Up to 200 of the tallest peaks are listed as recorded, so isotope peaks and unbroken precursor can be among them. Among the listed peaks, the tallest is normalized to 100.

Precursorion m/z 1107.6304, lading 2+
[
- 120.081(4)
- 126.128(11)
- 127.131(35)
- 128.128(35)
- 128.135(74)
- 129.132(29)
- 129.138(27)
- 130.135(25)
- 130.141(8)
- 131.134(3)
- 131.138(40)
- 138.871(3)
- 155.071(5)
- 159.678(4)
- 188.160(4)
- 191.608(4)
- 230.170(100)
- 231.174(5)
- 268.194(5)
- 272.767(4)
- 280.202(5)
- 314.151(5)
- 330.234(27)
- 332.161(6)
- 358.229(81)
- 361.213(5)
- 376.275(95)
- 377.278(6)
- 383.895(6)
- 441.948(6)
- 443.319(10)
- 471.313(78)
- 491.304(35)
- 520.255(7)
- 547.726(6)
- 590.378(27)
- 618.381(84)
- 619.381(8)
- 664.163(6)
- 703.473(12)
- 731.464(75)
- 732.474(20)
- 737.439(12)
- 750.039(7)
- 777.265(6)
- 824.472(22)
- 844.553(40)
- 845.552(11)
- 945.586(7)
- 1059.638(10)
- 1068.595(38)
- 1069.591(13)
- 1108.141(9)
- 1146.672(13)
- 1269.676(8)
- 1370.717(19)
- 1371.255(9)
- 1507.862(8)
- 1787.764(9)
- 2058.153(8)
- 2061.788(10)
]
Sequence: [+229.1629]-QLFLITNSPFSFVDK[+229.1629] - high, 99%
PTMs: a TMT 6/10/11-plex tag on the N-terminus and a TMT 6/10/11-plex tag on K15
Theoretical neutral mass: 2213.2502 Da
Precursor mass error: -1.8 ppm
Intensity explained: 89%
Bond coverage: 13 of 14
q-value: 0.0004
Species: Homo sapiens
Neutral mass: 2213.246 Da
Stretches of unproven order: P9-F10
Ions assigned: 120.081 is immonium F, 126.128 is tag reporter, 127.131 is tag reporter, 128.128 is tag reporter, 128.135 is tag reporter, 129.132 is tag reporter, 129.138 is tag reporter, 130.135 is tag reporter, 130.141 is tag reporter, 131.134 is tag reporter, 131.138 is tag reporter, 230.170 is intact tag, 231.174 is intact tag isotope, 314.151 is int. SPF-H2O, 330.234 is a1, 332.161 is int. SPF, 358.229 is b1, 376.275 is y1, 377.278 is y1 isotope, 443.319 is a2, 471.313 is b2, 491.304 is y2, 590.378 is y3, 618.381 is b3, 619.381 is b3 isotope, 703.473 is a4, 731.464 is b4, 732.474 is b4 isotope, 737.439 is y4, 824.472 is y5, 844.553 is b5, 845.552 is b5 isotope, 1059.638 is b7, 1068.595 is y7, 1069.591 is y7 isotope, 1146.672 is b8, 1269.676 is y9, 1370.717 is y10

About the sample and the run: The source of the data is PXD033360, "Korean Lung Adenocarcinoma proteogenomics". Taxonomy: Homo sapiens. Recorded for this sample: material: lung tissue; clinical group: never-smoker lung adenocarcinoma without EGFR or ALK alteration; extract: tryptic peptides, high-pH reversed-phase fraction, global proteome; fraction: 5. Peptides were produced with trypsin as the protease. Mass spectrometer Q Exactive, fragmentation HCD.